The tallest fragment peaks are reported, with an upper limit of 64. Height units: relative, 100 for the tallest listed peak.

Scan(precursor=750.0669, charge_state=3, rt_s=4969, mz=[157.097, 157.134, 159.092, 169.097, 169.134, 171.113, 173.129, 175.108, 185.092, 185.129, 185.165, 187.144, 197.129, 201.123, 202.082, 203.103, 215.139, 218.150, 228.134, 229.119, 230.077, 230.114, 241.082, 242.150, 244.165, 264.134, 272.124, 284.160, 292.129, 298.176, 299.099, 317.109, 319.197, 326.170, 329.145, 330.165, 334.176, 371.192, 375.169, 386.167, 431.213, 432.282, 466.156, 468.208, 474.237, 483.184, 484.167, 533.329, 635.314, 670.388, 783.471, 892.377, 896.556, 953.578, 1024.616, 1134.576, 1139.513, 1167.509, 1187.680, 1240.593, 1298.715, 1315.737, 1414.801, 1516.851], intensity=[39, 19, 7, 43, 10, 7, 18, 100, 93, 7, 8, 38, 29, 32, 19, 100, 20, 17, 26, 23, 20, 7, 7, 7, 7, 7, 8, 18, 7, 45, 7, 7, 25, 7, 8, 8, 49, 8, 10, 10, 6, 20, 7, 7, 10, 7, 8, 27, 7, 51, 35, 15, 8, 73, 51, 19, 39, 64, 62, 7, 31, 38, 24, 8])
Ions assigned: 171.113 -> int. GL, 175.108 -> a2, 185.092 -> b2-H2O, 187.144 -> int. TL-CO, 197.129 -> int. TL-H2O, 201.123 -> y2-NH3, 202.082 -> int. NS, 203.103 -> b2, 215.139 -> int. TL, 218.150 -> y2, 228.134 -> int. VQ, 229.119 -> int. LD, 230.077 -> int. DN, 242.150 -> int. AGL, 264.134 -> int. QY-CO, 292.129 -> int. QY, 298.176 -> b3-H2O, 299.099 -> int. DNS-H2O, 317.109 -> int. DNS, 319.197 -> y3, 330.165 -> int. TLD, 431.213 -> b4, 432.282 -> y4, 533.329 -> y5, 670.388 -> y6, 783.471 -> y7, 896.556 -> y8, 953.578 -> y9, 1024.616 -> y10, 1187.680 -> y11, 1298.715 -> y12-NH3, 1315.737 -> y12, 1414.801 -> y13
Candidate sequences:
  TTLDNSTTVQYAGLIHTLTAK | 99%
Mods: none
Error: +1.9 ppm
Cleavages seen: 14 of 20
Neutral mass: 2247.179 Da
Residues whose order the peaks leave open: L3-D4, N5-T8, A20-K21

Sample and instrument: The peptides come from proteins digested with trypsin. Instrument used: Q Exactive.